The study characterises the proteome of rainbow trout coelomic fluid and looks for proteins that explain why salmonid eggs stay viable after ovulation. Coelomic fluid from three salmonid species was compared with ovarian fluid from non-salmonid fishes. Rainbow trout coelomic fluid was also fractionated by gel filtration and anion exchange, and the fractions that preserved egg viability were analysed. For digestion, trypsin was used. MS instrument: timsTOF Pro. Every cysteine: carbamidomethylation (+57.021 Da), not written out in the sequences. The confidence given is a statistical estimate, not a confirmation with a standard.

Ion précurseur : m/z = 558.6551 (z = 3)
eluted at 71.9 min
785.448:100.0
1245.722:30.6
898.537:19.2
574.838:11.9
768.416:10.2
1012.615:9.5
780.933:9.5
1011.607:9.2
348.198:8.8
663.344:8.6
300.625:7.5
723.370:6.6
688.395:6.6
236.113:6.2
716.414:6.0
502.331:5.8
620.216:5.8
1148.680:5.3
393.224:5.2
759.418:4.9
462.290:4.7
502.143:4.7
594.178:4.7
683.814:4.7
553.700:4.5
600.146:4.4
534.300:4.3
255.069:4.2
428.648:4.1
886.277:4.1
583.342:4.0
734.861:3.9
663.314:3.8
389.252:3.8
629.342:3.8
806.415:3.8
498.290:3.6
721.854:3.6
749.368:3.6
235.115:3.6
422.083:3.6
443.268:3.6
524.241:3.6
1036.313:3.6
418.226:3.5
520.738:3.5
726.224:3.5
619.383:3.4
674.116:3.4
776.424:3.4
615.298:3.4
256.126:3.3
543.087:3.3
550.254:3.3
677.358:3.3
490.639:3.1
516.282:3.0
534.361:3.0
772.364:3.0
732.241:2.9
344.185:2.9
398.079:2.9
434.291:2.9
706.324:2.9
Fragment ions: 389.252 (y_3 +TLR) | 502.331 (y_4 +L) | 688.395 (y_6 +GE) | 785.448 (y_7 +P) | 393.224 (y_7(2+)) | 898.537 (y_8 +L) | 1011.607 (y_9 +L) | 1148.680 (y_10 +H) | 574.838 (y_10(2+)) | 1245.722 (y_11 +P) | 716.414 (y_13(2+) +SV) | 780.933 (y_14(2+) +E) | 663.344 (b_6) | 776.424 (b_7 +L) | 768.416 (y_7-NH3) | 348.198 (internal-PHL) | 1012.615 (y_9 M+1)
Call: LESVPHLLPGELTLR [very strong, 99%]
Chemical formula: C76H128N20O22
Calculated mass: 1672.9512 Da
Mass error: -4.6 ppm
Bond coverage: 10 of 14
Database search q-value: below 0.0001
Precursor neutral mass: 1672.943 Da